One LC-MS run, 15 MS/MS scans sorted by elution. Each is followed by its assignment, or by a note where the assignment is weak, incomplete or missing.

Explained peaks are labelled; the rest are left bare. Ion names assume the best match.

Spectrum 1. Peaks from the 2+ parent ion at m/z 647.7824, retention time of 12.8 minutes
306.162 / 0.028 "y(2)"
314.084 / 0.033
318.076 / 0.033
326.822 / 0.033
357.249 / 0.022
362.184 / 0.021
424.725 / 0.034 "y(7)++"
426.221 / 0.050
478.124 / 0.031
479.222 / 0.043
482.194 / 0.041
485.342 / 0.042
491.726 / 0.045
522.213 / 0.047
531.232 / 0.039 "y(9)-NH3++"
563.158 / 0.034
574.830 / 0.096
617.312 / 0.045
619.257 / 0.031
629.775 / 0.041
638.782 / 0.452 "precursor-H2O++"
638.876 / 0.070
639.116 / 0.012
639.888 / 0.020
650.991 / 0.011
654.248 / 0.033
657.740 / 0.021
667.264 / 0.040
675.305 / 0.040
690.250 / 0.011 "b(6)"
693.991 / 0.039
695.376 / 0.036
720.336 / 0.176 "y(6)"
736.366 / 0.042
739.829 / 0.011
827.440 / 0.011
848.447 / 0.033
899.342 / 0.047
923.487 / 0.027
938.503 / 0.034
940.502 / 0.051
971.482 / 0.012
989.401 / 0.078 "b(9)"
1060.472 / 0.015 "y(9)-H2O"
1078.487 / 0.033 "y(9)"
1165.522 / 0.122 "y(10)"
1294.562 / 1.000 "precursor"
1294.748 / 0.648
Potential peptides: {"ESDDKDVAEMR": "99%"}
Explained intensity: 51%
Bonds covered: 6 of 10
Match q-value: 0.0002

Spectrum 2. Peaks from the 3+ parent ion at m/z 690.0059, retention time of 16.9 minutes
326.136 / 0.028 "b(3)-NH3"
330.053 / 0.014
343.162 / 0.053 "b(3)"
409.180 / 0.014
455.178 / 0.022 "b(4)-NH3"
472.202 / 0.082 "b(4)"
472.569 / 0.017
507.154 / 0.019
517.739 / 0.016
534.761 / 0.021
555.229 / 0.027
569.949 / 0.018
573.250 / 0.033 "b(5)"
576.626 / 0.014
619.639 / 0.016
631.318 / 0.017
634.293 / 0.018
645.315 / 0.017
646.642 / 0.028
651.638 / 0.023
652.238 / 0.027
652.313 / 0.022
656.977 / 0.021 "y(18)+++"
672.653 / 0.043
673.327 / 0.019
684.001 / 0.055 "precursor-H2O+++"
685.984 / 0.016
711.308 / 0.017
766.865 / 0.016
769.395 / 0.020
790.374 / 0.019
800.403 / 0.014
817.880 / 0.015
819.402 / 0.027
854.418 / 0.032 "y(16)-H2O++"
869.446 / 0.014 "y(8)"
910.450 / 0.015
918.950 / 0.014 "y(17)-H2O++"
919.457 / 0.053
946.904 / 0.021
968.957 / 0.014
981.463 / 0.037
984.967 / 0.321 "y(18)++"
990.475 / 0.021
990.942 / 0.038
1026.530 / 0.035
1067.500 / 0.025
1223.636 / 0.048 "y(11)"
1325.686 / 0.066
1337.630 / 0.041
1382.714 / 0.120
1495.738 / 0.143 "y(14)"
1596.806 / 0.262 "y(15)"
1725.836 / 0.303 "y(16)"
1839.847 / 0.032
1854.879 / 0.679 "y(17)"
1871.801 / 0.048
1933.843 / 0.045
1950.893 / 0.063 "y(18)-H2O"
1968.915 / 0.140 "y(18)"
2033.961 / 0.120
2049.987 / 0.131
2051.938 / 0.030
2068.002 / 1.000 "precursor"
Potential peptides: {"VNEETNGTRPTTFTNTTGK": "90%"}
Explained intensity: 70%
Bonds covered: 7 of 18
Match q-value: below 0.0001

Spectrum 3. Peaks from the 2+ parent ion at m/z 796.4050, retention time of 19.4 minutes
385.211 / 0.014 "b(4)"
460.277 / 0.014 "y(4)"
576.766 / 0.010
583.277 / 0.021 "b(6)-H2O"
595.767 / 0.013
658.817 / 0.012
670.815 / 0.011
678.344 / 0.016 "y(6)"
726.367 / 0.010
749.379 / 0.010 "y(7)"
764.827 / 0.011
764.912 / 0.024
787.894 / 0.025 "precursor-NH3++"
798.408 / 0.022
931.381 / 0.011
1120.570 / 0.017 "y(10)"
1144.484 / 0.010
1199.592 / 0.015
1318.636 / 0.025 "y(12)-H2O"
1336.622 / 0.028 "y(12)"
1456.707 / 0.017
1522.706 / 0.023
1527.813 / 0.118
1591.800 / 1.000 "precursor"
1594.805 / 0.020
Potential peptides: {"AAIESEKNAAM[Oxidation]AELK": "90%"}
Explained intensity: 78%
Bonds covered: 6 of 14
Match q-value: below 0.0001

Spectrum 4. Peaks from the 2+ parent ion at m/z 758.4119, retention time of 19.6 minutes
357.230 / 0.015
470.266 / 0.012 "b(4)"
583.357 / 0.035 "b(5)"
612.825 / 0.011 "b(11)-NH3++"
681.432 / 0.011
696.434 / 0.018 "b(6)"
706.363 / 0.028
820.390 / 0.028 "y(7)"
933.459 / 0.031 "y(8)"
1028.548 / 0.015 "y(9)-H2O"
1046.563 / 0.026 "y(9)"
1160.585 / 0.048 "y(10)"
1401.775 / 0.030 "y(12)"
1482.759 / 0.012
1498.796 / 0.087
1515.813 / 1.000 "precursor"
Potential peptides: {"NKLNLINSEQSQK": "90%"}
Explained intensity: 89%
Bonds covered: 5 of 12
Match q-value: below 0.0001

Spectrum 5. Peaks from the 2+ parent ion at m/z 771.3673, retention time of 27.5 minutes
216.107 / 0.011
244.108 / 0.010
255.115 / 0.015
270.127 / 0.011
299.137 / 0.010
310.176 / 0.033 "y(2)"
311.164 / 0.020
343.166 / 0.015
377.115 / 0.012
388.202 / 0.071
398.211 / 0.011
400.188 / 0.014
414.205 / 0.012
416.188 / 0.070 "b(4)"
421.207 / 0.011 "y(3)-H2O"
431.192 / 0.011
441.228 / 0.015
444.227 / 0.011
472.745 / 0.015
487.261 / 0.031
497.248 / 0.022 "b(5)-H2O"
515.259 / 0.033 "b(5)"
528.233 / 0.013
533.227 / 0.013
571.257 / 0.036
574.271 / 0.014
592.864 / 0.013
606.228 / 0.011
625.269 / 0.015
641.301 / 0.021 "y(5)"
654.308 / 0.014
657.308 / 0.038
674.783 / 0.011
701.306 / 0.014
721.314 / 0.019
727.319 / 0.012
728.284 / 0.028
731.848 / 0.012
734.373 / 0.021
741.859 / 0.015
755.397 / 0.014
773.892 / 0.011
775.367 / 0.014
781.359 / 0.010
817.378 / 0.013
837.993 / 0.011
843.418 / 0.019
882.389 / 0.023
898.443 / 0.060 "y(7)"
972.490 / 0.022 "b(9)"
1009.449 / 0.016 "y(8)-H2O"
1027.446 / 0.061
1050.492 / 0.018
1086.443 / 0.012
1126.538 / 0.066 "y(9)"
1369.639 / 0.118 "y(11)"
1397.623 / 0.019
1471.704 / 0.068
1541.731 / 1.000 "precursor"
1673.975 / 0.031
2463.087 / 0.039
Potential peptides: {"ATGWVEKEAMEYK": "99%"}
Explained intensity: 61%
Bonds covered: 7 of 12
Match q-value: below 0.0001

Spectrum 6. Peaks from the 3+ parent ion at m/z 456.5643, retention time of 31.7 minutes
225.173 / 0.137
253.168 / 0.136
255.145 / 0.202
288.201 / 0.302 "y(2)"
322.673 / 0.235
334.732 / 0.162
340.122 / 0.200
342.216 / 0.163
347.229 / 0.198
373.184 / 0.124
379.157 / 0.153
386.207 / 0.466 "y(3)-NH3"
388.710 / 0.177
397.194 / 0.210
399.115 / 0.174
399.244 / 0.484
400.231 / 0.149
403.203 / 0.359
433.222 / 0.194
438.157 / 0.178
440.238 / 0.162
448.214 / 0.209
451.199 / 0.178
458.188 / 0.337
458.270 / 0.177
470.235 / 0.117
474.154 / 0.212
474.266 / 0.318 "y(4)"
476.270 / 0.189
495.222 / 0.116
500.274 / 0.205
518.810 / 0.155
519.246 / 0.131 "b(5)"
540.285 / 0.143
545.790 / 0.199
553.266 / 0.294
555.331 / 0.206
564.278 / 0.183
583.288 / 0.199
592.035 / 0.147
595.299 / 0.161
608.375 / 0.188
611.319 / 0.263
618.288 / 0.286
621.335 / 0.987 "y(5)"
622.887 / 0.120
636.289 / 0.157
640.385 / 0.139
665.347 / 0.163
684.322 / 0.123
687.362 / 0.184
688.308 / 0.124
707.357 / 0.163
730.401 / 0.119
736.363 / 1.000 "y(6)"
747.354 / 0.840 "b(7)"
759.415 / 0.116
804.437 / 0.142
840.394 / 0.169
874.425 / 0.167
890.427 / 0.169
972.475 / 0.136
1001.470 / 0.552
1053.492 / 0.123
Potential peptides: {"SKSESLDFADLR": "90%"}
Explained intensity: 27%
Bonds covered: 5 of 11
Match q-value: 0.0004

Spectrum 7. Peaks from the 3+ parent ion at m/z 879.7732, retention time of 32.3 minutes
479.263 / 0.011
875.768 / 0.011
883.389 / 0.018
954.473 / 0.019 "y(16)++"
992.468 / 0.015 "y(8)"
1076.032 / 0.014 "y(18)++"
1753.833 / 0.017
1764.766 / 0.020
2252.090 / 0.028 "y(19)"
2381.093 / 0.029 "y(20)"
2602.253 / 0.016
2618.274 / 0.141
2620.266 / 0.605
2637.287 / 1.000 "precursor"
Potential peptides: {"QKETQDLLNSC[Carbamidomethyl]TVKLNSC[Carbamidomethyl]LEEK": "60%"}

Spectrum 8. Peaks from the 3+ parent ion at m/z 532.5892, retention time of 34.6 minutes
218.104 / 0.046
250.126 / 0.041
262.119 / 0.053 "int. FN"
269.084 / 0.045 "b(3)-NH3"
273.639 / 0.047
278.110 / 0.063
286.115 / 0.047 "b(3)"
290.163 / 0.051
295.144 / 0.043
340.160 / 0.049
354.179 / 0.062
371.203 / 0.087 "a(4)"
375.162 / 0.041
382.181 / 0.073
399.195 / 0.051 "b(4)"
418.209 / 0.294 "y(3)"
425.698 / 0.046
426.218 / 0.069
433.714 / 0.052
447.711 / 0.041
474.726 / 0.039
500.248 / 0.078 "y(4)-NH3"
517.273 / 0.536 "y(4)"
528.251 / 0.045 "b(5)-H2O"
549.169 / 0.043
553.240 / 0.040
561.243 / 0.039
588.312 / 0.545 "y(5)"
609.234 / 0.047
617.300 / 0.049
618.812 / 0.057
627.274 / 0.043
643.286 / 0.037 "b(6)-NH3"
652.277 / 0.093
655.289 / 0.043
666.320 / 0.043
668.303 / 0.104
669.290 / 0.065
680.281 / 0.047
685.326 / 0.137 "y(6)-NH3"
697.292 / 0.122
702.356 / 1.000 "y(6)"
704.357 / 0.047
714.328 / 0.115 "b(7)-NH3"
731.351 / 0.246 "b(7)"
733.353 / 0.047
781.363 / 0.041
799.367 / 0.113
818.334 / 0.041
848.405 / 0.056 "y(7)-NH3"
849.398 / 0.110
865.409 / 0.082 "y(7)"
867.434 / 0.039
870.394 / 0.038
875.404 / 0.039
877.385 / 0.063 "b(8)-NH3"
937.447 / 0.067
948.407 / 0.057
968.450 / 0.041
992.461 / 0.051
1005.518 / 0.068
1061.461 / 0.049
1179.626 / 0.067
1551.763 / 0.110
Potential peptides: {"NNGIFNAYNAVENR": "99%"}
Explained intensity: 57%
Bonds covered: 7 of 13
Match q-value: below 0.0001

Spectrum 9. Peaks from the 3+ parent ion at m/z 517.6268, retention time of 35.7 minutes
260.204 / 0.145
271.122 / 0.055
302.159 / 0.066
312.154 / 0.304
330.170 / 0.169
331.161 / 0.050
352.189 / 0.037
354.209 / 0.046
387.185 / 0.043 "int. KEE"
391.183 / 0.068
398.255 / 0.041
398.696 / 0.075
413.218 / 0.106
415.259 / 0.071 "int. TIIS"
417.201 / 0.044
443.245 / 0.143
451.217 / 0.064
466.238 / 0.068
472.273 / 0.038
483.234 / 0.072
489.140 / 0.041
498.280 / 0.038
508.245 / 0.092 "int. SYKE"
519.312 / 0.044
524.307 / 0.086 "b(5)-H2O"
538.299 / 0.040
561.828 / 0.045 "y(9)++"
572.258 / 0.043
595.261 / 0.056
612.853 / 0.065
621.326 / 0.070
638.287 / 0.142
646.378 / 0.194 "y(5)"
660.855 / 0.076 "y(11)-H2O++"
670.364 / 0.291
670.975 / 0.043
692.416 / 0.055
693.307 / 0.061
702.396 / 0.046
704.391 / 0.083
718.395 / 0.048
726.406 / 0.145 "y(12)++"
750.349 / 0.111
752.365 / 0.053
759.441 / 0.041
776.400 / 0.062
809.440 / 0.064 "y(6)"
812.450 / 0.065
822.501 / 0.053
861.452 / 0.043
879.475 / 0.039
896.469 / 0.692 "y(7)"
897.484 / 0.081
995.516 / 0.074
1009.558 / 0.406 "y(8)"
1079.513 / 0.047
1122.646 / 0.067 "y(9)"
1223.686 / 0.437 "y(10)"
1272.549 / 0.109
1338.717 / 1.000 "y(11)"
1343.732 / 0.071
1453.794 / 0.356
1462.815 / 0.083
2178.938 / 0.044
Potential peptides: {"VLDTIISYKEELK": "99%"}
Explained intensity: 46%
Bonds covered: 8 of 12
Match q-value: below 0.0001

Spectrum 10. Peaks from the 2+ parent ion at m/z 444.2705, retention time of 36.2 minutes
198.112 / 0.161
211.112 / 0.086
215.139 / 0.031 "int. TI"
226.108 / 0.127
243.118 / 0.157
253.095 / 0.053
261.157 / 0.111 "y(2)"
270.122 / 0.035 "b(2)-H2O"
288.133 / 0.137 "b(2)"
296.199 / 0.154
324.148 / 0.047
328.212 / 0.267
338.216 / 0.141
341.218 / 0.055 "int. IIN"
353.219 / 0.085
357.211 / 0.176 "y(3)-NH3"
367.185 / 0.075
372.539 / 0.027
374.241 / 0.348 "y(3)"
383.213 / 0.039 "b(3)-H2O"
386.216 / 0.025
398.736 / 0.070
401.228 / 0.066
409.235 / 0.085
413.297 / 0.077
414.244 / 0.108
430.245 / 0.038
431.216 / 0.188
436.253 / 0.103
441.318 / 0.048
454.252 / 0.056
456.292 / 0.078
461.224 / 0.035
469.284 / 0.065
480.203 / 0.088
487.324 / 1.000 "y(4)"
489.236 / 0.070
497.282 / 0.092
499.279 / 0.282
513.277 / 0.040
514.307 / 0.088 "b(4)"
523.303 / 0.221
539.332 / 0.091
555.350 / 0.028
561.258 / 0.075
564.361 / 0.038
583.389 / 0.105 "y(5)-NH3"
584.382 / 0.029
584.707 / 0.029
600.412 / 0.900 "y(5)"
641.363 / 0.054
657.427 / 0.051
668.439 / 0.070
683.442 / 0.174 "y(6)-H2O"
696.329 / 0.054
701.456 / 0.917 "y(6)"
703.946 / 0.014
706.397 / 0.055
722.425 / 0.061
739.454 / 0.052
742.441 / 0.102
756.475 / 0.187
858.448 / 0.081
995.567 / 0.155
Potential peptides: {"WTIIINK": "99%"}
Explained intensity: 48%
Bonds covered: 5 of 6
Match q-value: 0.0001

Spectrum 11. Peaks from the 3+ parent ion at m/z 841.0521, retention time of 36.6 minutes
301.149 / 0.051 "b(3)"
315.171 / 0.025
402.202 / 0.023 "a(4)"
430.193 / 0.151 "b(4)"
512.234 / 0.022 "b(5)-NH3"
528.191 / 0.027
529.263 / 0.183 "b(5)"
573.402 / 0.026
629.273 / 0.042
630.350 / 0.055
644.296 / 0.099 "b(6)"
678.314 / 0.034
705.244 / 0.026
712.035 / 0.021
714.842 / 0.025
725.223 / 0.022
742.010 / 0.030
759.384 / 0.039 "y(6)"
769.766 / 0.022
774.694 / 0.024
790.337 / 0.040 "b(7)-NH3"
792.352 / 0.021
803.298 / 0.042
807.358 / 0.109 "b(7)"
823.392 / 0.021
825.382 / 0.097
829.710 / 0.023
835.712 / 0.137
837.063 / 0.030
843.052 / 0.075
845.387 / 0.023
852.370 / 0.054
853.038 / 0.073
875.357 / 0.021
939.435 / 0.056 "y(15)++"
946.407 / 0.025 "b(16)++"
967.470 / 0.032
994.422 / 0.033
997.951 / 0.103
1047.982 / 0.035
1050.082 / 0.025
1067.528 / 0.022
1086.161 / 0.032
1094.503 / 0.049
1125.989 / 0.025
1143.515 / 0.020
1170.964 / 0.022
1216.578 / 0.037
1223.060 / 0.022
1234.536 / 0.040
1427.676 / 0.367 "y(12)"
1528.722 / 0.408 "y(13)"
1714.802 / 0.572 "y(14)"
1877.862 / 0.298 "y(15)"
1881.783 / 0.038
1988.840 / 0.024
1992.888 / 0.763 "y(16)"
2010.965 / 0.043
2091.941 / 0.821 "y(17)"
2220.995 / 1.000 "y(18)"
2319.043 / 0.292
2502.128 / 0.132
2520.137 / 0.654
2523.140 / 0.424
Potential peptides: {"SNVEVDYWTPDNRDAEFPNPR": "90%"}
Explained intensity: 62%
Bonds covered: 9 of 20
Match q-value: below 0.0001

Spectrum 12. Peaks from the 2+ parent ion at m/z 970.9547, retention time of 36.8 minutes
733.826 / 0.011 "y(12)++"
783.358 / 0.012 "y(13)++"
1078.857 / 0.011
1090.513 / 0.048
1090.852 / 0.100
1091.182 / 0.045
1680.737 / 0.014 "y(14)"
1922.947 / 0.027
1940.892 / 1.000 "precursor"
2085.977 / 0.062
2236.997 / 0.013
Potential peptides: {"LFDVYKDGYDFDTQSK": "60%"}

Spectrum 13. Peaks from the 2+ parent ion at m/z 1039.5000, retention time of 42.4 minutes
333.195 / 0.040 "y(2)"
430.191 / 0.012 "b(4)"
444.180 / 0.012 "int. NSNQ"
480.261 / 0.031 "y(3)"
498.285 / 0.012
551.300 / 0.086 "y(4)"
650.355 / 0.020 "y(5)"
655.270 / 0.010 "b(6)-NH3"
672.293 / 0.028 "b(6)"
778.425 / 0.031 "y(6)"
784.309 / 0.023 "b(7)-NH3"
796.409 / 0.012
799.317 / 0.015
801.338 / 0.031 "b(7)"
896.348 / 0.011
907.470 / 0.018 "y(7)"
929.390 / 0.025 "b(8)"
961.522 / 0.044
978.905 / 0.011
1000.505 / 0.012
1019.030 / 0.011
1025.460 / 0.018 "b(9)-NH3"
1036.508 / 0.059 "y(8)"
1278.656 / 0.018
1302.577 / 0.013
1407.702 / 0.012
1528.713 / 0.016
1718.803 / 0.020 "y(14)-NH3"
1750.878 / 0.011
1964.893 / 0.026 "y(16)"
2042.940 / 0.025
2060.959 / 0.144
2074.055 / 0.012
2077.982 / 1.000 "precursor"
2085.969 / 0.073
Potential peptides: {"IDNSNQEQLEEQVAFWK": "99%"}
Explained intensity: 77%
Bonds covered: 12 of 16
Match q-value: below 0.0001

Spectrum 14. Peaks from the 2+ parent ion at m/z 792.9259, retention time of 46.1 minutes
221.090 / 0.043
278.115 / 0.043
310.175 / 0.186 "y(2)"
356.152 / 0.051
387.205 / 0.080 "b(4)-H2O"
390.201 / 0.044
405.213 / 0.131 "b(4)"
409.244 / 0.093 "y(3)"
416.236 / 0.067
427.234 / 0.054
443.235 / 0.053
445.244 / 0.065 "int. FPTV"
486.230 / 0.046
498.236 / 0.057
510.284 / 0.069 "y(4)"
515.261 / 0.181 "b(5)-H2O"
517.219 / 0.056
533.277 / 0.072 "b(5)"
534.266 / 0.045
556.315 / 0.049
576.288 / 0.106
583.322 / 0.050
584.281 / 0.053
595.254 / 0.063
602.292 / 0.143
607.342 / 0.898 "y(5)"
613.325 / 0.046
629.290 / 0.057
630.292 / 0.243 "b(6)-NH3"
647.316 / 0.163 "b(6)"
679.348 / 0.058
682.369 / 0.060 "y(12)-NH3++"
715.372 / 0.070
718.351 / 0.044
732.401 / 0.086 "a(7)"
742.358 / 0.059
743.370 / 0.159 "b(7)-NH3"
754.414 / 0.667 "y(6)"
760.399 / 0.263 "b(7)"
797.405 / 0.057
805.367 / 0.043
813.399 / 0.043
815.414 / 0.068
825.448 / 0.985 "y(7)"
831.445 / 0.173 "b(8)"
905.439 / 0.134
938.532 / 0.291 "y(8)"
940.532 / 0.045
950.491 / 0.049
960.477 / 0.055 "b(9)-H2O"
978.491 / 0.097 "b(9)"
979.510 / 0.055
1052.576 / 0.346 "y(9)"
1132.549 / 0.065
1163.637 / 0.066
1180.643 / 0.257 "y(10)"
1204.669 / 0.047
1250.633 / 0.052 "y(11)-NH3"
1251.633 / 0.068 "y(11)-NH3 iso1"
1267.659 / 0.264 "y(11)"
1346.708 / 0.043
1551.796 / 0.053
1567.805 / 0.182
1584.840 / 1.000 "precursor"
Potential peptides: {"FGISQNIAFPTVYK": "99%"}
Explained intensity: 75%
Bonds covered: 10 of 13
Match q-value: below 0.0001

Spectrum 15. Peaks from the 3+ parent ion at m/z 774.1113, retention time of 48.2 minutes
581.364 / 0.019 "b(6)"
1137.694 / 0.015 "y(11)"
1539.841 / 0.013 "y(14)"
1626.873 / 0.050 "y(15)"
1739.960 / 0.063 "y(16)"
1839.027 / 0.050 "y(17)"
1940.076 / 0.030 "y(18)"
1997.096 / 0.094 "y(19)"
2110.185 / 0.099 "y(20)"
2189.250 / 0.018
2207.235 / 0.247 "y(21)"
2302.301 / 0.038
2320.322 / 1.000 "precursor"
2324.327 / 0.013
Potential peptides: {"IPLGTVISC[Carbamidomethyl]IELRPGQGAVIAR": "90%"}
Explained intensity: 96%
Bonds covered: 9 of 21
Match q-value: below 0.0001

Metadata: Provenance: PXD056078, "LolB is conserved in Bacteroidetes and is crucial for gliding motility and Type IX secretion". Sample organism: Flavobacterium johnsoniae. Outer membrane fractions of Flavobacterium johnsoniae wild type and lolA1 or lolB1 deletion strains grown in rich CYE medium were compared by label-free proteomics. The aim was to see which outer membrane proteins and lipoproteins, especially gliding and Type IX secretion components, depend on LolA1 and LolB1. The proteins had been digested by trypsin. The spectra were recorded on timsTOF Pro.